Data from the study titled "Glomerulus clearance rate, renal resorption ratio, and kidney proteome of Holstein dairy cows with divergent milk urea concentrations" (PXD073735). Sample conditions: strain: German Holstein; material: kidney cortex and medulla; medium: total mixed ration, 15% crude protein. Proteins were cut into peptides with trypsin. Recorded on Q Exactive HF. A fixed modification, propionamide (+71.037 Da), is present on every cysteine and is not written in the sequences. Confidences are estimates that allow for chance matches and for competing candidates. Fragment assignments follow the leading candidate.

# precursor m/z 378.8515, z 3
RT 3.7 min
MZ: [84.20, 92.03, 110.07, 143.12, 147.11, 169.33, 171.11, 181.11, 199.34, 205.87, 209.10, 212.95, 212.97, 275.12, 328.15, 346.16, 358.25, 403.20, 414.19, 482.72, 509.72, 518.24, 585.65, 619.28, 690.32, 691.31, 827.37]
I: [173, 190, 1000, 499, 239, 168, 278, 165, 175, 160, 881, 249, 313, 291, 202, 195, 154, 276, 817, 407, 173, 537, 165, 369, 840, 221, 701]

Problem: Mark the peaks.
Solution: y3 (403.20); y5 (619.28); y6 (690.32); y7 (827.37); y7(2+) (414.19); y8(2+) (482.72); y9(2+) (518.24); b2 (171.11); y9-17(2+) (509.72); a2 (143.12); AH-28 internal (181.11); AH internal (209.10); HH internal (275.12); AHH internal (346.16); imm(H) (110.07)

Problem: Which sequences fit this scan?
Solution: VAHHASENNR
Match probability: 99%

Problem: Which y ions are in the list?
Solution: y3, y5, y6, y7, y8 and y9.